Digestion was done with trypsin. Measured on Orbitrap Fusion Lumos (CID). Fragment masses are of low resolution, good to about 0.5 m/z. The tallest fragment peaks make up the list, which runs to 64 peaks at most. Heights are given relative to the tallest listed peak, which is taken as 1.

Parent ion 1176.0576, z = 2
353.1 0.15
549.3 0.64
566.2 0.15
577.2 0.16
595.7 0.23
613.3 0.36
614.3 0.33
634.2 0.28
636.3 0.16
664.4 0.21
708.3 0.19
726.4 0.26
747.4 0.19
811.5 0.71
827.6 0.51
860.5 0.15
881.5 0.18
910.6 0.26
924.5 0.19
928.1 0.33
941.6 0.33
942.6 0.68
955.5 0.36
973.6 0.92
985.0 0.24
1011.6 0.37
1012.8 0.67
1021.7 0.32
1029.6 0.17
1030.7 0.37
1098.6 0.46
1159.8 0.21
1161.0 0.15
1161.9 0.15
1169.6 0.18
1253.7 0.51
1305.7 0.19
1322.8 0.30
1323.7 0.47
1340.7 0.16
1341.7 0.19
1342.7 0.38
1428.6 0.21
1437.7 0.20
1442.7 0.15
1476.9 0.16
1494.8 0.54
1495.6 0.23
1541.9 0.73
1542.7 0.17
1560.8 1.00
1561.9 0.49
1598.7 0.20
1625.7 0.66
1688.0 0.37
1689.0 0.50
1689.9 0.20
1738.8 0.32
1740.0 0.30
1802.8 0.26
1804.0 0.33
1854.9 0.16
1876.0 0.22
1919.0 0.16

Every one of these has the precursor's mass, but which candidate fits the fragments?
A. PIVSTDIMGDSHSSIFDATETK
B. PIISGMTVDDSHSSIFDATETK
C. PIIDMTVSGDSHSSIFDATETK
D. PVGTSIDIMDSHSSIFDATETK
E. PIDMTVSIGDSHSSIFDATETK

A, i.e. PIVSTDIMGDSHSSIFDATETK. The b and y ion matches total 20 for A, 14 for B, 15 for C, 14 for D and 15 for E.

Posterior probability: 0.99
Peak labels: 549.3 y(5); 613.3 b(6); 664.4 y(6); 726.4 b(7); 811.5 y(7); 924.5 y(8); 1011.6 y(9); 1021.7 y(19)++; 1029.6 b(10); 1098.6 y(10); 1253.7 b(12); 1305.7 y(12)-NH3; 1322.8 y(12); 1340.7 b(13); 1437.7 y(13); 1494.8 y(14); 1495.6 y(14) isotope; 1625.7 y(15); 1688.0 b(16); 1738.8 y(16); 1802.8 b(17); 1804.0 b(17) isotope